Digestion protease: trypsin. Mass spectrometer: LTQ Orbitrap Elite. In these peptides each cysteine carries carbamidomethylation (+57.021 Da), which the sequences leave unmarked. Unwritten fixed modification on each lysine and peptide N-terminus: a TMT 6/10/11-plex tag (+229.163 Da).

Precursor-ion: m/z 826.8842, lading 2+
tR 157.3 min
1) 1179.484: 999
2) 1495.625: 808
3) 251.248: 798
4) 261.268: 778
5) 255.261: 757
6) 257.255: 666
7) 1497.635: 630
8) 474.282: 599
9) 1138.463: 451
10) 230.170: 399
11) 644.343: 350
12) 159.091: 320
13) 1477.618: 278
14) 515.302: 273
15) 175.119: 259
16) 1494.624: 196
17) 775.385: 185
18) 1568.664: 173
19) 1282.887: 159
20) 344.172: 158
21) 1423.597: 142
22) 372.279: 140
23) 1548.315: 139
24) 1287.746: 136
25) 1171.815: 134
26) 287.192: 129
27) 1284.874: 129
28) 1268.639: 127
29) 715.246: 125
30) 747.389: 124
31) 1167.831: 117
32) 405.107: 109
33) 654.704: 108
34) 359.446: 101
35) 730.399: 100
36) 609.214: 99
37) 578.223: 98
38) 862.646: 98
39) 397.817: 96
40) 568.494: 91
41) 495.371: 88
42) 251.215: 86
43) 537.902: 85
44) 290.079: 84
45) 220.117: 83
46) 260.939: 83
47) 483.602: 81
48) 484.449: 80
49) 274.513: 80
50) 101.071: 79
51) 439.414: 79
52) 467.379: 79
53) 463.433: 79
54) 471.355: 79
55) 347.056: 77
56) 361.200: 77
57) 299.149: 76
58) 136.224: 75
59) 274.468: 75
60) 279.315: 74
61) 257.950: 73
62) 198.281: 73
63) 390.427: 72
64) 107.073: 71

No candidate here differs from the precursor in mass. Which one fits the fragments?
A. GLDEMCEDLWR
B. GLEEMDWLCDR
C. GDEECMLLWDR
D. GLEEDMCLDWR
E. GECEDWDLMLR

Best fit: A
Compare the matched b and y ions: 9 for A, 2 for B, 2 for C, 3 for D and 2 for E.

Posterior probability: 99%
Marked peaks:
| m/z | ion |
|---|---|
| 1179.484 | b8 |
| 474.282 | y3 |
| 1138.463 | y8 |
| 230.170 | cleaved tag |
| 644.343 | b4 |
| 159.091 | immonium W |
| 515.302 | b3 |
| 175.119 | y1 |
| 775.385 | b5 |
| 344.172 | y2-NH3 |
| 372.279 | a2 |
| 287.192 | b1 |
| 747.389 | a5 |
| 405.107 | int(CED) |
| 361.200 | y2 |